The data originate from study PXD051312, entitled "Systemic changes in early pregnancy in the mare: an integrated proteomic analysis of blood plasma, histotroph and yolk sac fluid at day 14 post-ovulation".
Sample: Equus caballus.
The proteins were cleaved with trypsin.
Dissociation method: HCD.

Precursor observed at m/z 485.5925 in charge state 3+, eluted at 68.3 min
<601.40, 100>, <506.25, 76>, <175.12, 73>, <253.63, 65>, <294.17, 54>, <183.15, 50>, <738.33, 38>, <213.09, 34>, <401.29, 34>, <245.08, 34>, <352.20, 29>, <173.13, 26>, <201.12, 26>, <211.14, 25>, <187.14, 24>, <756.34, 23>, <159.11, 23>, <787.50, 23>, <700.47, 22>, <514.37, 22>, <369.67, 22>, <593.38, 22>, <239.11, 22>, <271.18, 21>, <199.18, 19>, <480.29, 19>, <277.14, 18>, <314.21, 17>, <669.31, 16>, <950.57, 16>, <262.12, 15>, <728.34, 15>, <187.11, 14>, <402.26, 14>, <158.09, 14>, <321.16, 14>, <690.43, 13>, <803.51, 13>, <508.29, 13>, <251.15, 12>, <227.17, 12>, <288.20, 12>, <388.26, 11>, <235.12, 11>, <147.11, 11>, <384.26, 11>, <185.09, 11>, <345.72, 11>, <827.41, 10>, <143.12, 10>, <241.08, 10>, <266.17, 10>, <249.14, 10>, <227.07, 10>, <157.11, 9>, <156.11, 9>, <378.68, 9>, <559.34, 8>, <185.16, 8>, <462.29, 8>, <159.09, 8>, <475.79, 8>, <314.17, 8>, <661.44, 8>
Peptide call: LKTHLPIFNQED, probability 90%
Mods: none
Chemical formula: C66H103N17O20
Calculated mass: 1453.7565 Da
Bond coverage: 5 of 11
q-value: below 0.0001
Organism: Equus caballus
Observed mass: 1453.756 Da
Annotation: 245.08 [y2-H2O]; 593.38 [b5]; 480.29 [b4]; 950.57 [b8]; 402.26 [b7^2+]; 690.43 [b6]; 803.51 [b7]; 345.72 [b6^2+]; 462.29 [b4-H2O]; 475.79 [b8^2+]
Further peaks fit a co-eluting peptide: RHPDYSVSLLLR, charge 3, m/z 485.94; its peaks: 175.12 [y1]; 288.20 [y2]; 294.17 [b2]; 401.29 [y3]; 506.25 [b4]; 514.37 [y4]; 601.40 [y5]; 669.31 [b5]; 700.47 [y6]; 756.34 [b6]; 787.50 [y7]